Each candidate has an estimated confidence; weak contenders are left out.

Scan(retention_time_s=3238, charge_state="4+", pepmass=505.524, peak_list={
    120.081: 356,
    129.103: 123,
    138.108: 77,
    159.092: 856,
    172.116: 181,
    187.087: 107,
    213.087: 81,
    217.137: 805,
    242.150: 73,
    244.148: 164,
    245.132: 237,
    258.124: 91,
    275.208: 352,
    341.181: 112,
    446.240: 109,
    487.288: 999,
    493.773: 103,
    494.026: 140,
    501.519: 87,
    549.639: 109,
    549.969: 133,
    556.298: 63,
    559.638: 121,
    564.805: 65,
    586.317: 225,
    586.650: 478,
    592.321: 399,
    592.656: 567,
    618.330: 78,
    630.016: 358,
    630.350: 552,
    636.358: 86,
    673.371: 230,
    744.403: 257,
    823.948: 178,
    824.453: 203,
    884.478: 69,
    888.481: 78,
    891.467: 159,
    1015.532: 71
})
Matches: {"MLQGNLKETLFAWPDKK": 0.99}
Calculated monoisotopic mass: 2018.0659 Da | Organism: Homo sapiens | Observed mass: 2018.067 Da
Annotation: y2 +KK at 275.208, y2 2+ at 138.108, y4 +PD at 487.288, y4 2+ at 244.148, y5 +W at 673.371, y6 +A at 744.403, y7 +F at 891.467, y7 2+ at 446.240, y14 2+ at 823.948, y14 3+ at 549.639, y15 3+ +Q at 592.321, y16 3+ +L at 630.016, b2 +ML at 245.132, b9 at 1015.532, b10 2+ +L at 564.805, y1-H2O at 129.103, y8-H2O 2+ at 493.773, b10-NH3 2+ at 556.298, a2 at 217.137, internal PD at 213.087, internal LQ at 242.150, internal AW at 258.124, internal PDK at 341.181, immonium F at 120.081, immonium W at 159.092, y14 3+ M+1 at 549.969, y15 3+ M+1 at 592.656, y16 3+ M+1 at 630.350, y14 2+ M+1 at 824.453

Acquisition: The analysed material came from Homo sapiens. The digest was prepared with trypsin. Frag. method: HCD.